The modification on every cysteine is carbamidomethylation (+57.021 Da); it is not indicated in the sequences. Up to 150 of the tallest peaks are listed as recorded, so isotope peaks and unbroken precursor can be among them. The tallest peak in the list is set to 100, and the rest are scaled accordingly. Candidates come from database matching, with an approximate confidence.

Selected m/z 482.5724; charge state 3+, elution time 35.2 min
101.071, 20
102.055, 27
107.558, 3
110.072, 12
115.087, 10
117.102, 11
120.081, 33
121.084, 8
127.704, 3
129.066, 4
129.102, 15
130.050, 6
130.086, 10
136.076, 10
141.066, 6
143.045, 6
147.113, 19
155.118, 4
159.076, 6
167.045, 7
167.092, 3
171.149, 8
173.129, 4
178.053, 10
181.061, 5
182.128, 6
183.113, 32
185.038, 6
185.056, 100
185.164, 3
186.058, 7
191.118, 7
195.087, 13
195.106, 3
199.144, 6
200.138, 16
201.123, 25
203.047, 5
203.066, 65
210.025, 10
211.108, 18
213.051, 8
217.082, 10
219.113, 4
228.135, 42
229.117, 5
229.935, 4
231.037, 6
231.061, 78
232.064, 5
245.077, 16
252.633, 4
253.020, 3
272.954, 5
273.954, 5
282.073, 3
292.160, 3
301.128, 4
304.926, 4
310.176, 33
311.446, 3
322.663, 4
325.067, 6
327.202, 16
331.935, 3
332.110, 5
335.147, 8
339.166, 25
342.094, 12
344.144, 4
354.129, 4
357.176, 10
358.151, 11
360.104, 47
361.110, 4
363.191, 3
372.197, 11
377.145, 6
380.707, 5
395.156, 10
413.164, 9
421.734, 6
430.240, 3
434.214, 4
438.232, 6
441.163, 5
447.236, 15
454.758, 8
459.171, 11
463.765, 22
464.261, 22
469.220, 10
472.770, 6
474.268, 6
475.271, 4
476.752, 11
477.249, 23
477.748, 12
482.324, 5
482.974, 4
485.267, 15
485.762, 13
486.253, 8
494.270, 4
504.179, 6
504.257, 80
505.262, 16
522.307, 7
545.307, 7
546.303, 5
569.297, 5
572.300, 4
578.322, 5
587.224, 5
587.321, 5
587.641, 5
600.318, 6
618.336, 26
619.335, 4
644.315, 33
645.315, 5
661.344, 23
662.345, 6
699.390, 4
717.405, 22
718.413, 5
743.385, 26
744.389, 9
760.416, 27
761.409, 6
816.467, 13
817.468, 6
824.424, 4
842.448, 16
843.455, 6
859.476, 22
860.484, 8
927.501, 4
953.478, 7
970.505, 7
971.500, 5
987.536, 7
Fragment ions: y1 +K 147.113 | y2 +Y 310.176 | y3 +H 447.236 | y4 +G 504.257 | y4++ 252.633 | y5 +R[+0.9840] 661.344 | y6 +V 760.416 | y6++ 380.707 | y7 +V 859.476 | y7++ 430.240 | y8 +Q 987.536 | y8++ 494.270 | b2 +DD 231.061 | b3 +E 360.104 | b4 +V 459.171 | b5 +Q 587.224 | y1-H2O 129.102 | y1-NH3 130.086 | y5-NH3 644.315 | y5-NH3++ 322.663 | y6-NH3 743.385 | y6-NH3++ 372.197 | y7-NH3 842.448 | y7-NH3++ 421.734 | y8-NH3 970.505 | y8-NH3++ 485.762 | b2-H2O 213.051 | b3-H2O 342.094 | b4-H2O 441.163 | a2 203.066 | a3 332.110 | GH-CO internal 167.092 | VV-CO internal 171.149 | GH internal 195.087 | VV internal 199.144 | VQ-CO internal 200.138 | EV-CO internal 201.123 | EV-H2O internal 211.108 | DE-CO internal 217.082 | VQ internal 228.135 | EV internal 229.117 | DE internal 245.077 | HY internal 301.128 | VQV internal 327.202 | EVQ-H2O internal 339.166 | DEV internal 344.144 | EVQ internal 357.176 | GHY internal 358.151 | imm. Q 101.071 | imm. E 102.055 | imm. H 110.072 | imm. Y 136.076 | b2 isotope 232.064 | b3 isotope 361.110 | y4 isotope 505.262 | y5-NH3 isotope 645.315 | y5 isotope 662.345 | y6-NH3 isotope 744.389 | y7-NH3 isotope 843.455 | y7 isotope 860.484
Matches:
* DDEVQVVR[+0.9840]GHYK [90%]
Modifications: citrullination on R8
Chemical formula: C62H96N18O22
Theoretical neutral mass: 1444.6947 Da
Intensity explained: 57%
Bonds covered: 10 of 11
Precursor neutral mass: 1444.695 Da

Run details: Digestion was done with trypsin. Instrument: Q Exactive, HCD.